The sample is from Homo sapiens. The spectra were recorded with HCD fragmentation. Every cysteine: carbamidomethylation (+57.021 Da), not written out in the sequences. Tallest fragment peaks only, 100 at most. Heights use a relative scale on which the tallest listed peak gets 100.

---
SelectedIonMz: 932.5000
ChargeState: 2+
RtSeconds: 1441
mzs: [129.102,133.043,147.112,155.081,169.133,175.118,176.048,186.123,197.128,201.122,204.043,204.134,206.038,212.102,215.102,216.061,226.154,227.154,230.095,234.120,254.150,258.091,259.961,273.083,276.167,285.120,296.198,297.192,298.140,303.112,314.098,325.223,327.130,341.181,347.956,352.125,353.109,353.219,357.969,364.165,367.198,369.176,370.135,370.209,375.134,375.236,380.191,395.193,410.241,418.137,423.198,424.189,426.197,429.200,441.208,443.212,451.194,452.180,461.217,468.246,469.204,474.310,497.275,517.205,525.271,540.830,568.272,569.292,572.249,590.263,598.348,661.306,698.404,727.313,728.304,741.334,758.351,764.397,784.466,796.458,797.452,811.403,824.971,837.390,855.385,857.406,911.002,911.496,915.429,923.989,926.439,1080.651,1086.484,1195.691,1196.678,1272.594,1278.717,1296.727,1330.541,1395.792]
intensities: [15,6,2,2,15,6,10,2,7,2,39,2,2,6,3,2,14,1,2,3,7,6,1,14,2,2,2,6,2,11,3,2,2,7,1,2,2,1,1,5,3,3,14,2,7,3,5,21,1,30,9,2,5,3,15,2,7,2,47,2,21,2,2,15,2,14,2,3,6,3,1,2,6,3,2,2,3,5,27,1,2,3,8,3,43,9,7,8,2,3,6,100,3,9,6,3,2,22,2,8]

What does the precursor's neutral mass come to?
Taking the proton mass 1.00728 off the m/z and then multiplying by 2 gives 1862.985 Da.

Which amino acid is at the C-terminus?
R = arginine.

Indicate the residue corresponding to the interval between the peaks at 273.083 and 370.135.
For a gap of 97.052, the match is proline (P), with residue mass 97.053.

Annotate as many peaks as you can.
175.12	y1
276.17	y2
375.24	y3
784.47	y7
1080.65	y10
540.83	y10++
1195.69	y11
598.35	y11++
1296.73	y12
1395.79	y13
698.40	y13++
796.46	y15++
824.97	y16++
216.06	b2
273.08	b3
370.14	b4
469.20	b5
568.27	b6
1278.72	y12-H2O
352.13	b4-H2O
451.19	b5-H2O
441.21	a5
923.99	parent-NH3++
254.15	internal GPV
296.20	internal PVV
297.19	internal PKA
341.18	internal DPK
353.22	internal GPVV
369.18	internal DGPV
410.24	internal PNVV

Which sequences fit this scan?
[+43.0058]-GDGPVVTDPKAPNVVVTR
Est. probability: 99%

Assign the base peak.
Ion: y10. m/z: 1080.651. Corresponds to the last 10 residues (PKAPNVVVTR), charge 1+.

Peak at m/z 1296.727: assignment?
Ion y12 is the peak at m/z 1296.727: the last 12 residues (TDPKAPNVVVTR), charge 1+.

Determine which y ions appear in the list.
y1, y2, y3, y7, y10, y11, y12, y13, y15 and y16.

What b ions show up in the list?
b2, b3, b4, b5 and b6.